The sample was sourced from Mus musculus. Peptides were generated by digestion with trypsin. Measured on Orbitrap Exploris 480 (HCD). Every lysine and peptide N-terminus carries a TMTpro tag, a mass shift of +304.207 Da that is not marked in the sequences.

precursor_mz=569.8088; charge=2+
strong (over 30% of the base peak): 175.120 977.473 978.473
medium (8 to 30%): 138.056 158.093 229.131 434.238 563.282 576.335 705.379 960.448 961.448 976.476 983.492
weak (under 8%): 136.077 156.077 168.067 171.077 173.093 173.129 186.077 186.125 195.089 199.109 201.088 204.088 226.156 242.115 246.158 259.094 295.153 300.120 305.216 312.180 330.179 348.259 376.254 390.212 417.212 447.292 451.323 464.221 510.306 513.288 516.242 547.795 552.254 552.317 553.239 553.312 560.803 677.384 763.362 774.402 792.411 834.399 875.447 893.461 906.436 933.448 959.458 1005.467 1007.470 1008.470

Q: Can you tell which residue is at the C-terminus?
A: Arginine, R.

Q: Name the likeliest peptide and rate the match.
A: AAEESTAR 0.99

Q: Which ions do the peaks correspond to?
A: 175.12 is y1 +R, 246.16 is y2 +A, 434.24 is y4 +ST, 563.28 is y5 +E, 763.36 is y7 +AE, 376.25 is b1 +A, 447.29 is b2 +A, 576.34 is b3 +E, 705.38 is b4 +E, 792.41 is b5 +S, 893.46 is b6 +T, 158.09 is y1-NH3, 229.13 is y2-NH3, 330.18 is y3-NH3, 417.21 is y4-NH3, 774.40 is b5-H2O, 875.45 is b6-H2O, 348.26 is a1, 677.38 is a4, 560.80 is precursor-H2O^2, 305.22 is whole tag